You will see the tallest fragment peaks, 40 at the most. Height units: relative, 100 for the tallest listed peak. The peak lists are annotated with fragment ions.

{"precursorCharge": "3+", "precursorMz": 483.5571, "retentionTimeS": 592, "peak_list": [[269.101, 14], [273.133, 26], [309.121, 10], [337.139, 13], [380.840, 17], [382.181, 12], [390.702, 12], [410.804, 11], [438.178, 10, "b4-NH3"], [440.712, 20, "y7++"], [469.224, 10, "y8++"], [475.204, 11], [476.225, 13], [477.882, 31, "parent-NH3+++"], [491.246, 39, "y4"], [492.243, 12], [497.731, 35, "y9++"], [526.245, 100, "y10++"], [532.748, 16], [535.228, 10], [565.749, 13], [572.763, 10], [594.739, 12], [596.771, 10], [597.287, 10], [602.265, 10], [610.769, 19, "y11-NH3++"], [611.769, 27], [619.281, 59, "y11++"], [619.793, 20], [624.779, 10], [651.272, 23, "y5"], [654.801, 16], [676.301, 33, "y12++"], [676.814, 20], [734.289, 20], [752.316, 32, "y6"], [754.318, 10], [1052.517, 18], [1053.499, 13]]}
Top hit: PNWGGGKTC(+57.02)GVC(+57.02)R
Match confidence: very strong
Calculated monoisotopic mass: 1447.6449 Da | Precursor error: +3.2 ppm | Explained intensity: 51% | Precursor neutral mass: 1447.649 Da

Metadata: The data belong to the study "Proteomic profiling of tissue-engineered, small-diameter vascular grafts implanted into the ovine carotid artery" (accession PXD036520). Organism of origin: Ovis aries. Peptides were produced with trypsin as the protease. The instrument used was timsTOF Pro.